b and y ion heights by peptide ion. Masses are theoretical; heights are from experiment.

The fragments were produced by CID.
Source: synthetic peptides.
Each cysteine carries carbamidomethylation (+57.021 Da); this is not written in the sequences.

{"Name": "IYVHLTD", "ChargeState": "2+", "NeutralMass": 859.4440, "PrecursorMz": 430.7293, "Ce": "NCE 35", "mzs": [134.045, 235.092, 277.155, 348.177, 364.211, 374.187, 376.223, 485.235, 513.282, 584.304, 626.366, 727.414, 747.367], "intensities": [60, 70, 330, 30, 160, 20, 20, 60, 60, 999, 80, 230, 260], "assignment": ["y1", "y2", "b2", "y3", "b6++", "y6++", "b3", "y4", "b4", "y5", "b5", "b6", "y6"]}

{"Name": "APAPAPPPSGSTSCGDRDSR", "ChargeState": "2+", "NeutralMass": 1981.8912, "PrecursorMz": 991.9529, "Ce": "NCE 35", "mzs": [337.187, 377.178, 408.224, 505.277, 533.279, 599.249, 602.330, 642.765, 691.292, 699.382, 705.327, 786.414, 788.344, 803.868, 823.863, 843.436, 861.381, 872.389, 907.908, 930.468, 952.390, 956.434, 1053.438, 1140.470, 1197.491, 1381.576, 1450.627, 1478.629, 1575.682, 1606.728, 1721.755], "intensities": [40, 150, 30, 40, 300, 30, 30, 20, 80, 30, 30, 20, 539, 20, 160, 30, 30, 719, 999, 50, 10, 110, 30, 30, 40, 20, 270, 50, 60, 10, 719], "assignment": ["b4", "y3", "b5", "b6", "y4", "y11++", "b7", "y12++", "y13++", "b8", "y6", "b9", "y15++", "b17++", "y16++", "b10", "b18++", "y17++", "y18++", "b11", "y8", "y19++", "y9", "y10", "y11", "y13", "b16", "y14", "y15", "b17", "b18"]}

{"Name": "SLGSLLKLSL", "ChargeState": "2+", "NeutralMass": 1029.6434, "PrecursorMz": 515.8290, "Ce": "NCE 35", "mzs": [201.123, 219.134, 258.145, 332.218, 345.177, 406.766, 415.771, 450.282, 458.261, 460.313, 472.313, 571.345, 573.397, 686.481, 699.440, 773.513, 812.524, 830.535, 899.556], "intensities": [371, 257, 86, 114, 185, 86, 86, 328, 357, 442, 185, 171, 742, 257, 185, 71, 500, 999, 514], "assignment": ["b2", "y2", "b3", "y3", "b4", "b8++", "y8++", "b9++", "b5", "y4", "y9++", "b6", "y5", "y6", "b7", "y7", "b8", "y8", "b9"]}

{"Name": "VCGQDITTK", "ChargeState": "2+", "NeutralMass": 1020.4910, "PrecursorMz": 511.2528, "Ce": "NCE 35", "mzs": [231.650, 248.160, 260.106, 317.128, 349.208, 445.186, 462.292, 560.213, 577.319, 673.297, 705.378, 762.399, 774.345, 875.393, 922.430], "intensities": [50, 20, 250, 20, 100, 30, 679, 50, 80, 30, 50, 999, 10, 20, 80], "assignment": ["y4++", "y2", "b2", "b3", "y3", "b4", "y4", "b5", "y5", "b6", "y6", "y7", "b7", "b8", "y8"]}

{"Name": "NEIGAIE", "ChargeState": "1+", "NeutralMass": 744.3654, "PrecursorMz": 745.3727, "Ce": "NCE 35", "mzs": [244.093, 261.145, 357.177, 389.203, 414.198, 485.235, 502.287, 598.320, 631.330], "intensities": [50, 10, 120, 90, 50, 450, 340, 999, 20], "assignment": ["b2", "y2", "b3", "y4", "b4", "b5", "y5", "b6", "y6"]}

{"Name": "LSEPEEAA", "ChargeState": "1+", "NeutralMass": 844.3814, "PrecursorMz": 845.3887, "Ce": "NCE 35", "mzs": [290.135, 330.166, 419.177, 427.219, 516.230, 556.261, 645.273, 685.304, 732.305, 756.341], "intensities": [20, 40, 10, 210, 999, 100, 110, 400, 10, 759], "assignment": ["y3", "b3", "y4", "b4", "y5", "b5", "y6", "b6", "y7", "b7"]}